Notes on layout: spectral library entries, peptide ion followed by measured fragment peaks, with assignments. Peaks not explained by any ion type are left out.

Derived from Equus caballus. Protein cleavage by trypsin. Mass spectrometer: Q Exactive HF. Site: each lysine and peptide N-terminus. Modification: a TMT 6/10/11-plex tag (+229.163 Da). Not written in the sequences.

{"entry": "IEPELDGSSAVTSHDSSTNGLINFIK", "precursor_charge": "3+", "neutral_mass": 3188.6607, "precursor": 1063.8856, "m_z": [110.072, 120.081, 230.170, 315.259, 343.254, 376.275, 472.297, 489.360, 636.428, 698.392, 750.471, 811.479, 863.555, 884.431, 926.503, 1033.659, 1042.563, 1070.554, 1147.704, 1228.627, 1248.750, 1299.705, 1327.700, 1422.828, 1428.742, 1537.850], "rel_int": [33, 9, 100, 9, 20, 58, 38, 20, 17, 17, 30, 10, 24, 14, 24, 11, 10, 9, 9, 18, 10, 16, 14, 11, 11, 11], "ann": ["H immonium", "F immonium", "whole tag", "a1", "b1", "y1", "b2", "y2", "y3", "b4", "y4", "b5", "y5", "b15²⁺", "b6", "y7", "a8", "b8", "y8", "b10", "y9", "a11", "b11", "y11", "b12", "y12"]}
Reliability: 0.99

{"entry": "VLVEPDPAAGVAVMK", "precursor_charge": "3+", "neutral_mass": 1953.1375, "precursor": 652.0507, "m_z": [141.102, 143.118, 157.097, 169.097, 171.113, 213.087, 228.134, 230.170, 240.134, 297.156, 301.243, 329.238, 376.275, 381.176, 442.323, 490.287, 507.316, 509.235, 541.391, 606.384, 642.439, 670.433, 677.421, 776.490, 833.511, 864.502, 882.513, 904.545, 1050.604, 1178.663], "rel_int": [18, 6, 6, 22, 6, 24, 11, 55, 15, 16, 8, 23, 64, 8, 23, 17, 78, 4, 35, 47, 4, 71, 62, 7, 18, 31, 100, 7, 7, 11], "ann": ["internal PA-CO", "internal VA-CO", "internal GV", "internal PA", "internal VA", "internal PD", "internal AGV", "whole tag", "internal PAA", "internal PAAG", "a1", "b1", "y1", "internal PDPA", "b2", "y2-NH3", "y2", "internal PDPAAG", "b3", "y3", "a4", "b4", "y4", "y5", "y6", "b6-H2O", "b6", "y7", "b8", "b10"]}
Reliability: 0.99

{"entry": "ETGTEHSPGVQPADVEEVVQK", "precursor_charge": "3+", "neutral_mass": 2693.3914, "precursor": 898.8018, "m_z": [110.072, 155.081, 230.170, 242.114, 254.150, 284.124, 341.181, 359.212, 376.276, 382.208, 383.192, 442.719, 477.230, 486.236, 487.308, 504.334, 512.235, 563.271, 603.403, 603.802, 612.808, 618.328, 641.276, 676.835, 702.471, 719.378, 747.372, 818.392, 831.513, 856.435, 884.430, 943.469, 953.451, 960.556, 971.463, 1059.625, 1125.536, 1174.652, 1196.610, 1224.607, 1245.688, 1342.741, 1352.665, 1453.772], "rel_int": [56, 38, 58, 19, 38, 28, 12, 13, 66, 49, 10, 48, 13, 57, 12, 87, 15, 39, 75, 12, 28, 13, 18, 42, 46, 15, 95, 23, 36, 24, 73, 26, 17, 57, 90, 30, 11, 27, 9, 17, 15, 100, 24, 17], "ann": ["H immonium", "internal PG", "whole tag", "internal SPG", "internal PGV", "internal PAD", "internal SPGV", "b1", "y1", "internal PGVQ", "internal PADV", "b6²⁺", "b7-H2O²⁺", "b7²⁺", "y2-NH3", "y2", "internal PADVE", "b9²⁺", "y3", "b10-H2O²⁺", "b10²⁺", "b4", "internal PADVEE", "b11²⁺", "y4", "a5", "b5", "b14²⁺", "y5", "a6", "b6", "a7", "b7-H2O", "y6", "b7", "y7", "b9", "y8", "a10", "b10", "y9", "y10", "b11", "y11-NH3"]}
Reliability: 0.99